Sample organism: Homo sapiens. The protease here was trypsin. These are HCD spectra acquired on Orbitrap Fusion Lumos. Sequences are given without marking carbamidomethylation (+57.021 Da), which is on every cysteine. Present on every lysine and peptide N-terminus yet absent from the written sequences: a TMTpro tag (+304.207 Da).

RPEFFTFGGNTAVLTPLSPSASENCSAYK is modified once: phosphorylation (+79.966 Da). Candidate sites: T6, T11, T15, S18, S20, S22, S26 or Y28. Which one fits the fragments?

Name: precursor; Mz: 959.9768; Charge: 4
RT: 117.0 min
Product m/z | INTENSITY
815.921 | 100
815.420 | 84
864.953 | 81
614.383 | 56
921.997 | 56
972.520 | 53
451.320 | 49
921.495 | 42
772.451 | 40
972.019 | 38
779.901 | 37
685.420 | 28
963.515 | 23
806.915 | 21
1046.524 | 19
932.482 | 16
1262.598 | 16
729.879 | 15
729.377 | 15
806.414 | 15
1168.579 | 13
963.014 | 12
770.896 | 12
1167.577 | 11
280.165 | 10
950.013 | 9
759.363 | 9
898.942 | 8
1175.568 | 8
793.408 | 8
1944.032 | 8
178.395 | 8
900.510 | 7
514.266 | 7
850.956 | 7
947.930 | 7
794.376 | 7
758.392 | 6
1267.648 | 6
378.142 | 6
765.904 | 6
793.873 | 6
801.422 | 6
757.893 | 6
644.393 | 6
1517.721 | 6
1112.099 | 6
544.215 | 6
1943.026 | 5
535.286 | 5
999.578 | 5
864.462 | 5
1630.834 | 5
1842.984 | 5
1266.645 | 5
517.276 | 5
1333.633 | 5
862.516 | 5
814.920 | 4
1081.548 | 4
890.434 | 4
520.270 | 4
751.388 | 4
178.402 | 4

Agreement with y11^2 at 759.363 and y11 at 1517.721 is found for S18 but not for S20. y14^2 at 947.930, b15^2 at 972.019 and b15 at 1943.026: consistent with S18, not with T15. There is a fit between y11^2 at 759.363, y8 at 1262.598 and y11 at 1517.721 and S18, and none between y11^2 at 759.363, y8 at 1262.598 and y11 at 1517.721 and S22. Site = S18; peptide = RPEFFTFGGNTAVLTPLS[+79.9663]PSASENCSAYK.

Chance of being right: 98%
Matched peaks: 378.142: int PLS[+79.9663]; 451.320: y1; 614.383: y2; 685.420: y3; 729.377: b10^2; 729.879: b10^2 13C; 759.363: y11^2; 770.896: b11-H2O^2; 772.451: y4; 779.901: b11^2; 793.873: y12-H3PO4^2; 794.376: y12-H3PO4^2 13C; 806.414: b12-H2O^2; 806.915: b12-H2O^2 13C; 815.420: b12^2; 815.921: b12^2 13C; 864.953: b13^2; 898.942: y14-H3PO4^2; 921.495: b14^2; 921.997: b14^2 13C; 932.482: y5; 947.930: y14^2; 963.014: b15-H2O^2; 963.515: b15-NH3^2; 972.019: b15^2; 972.520: b15^2 13C; 1046.524: y6; 1175.568: y7; 1262.598: y8; 1333.633: y9; 1517.721: y11; 1943.026: b15; 1944.032: b15 13C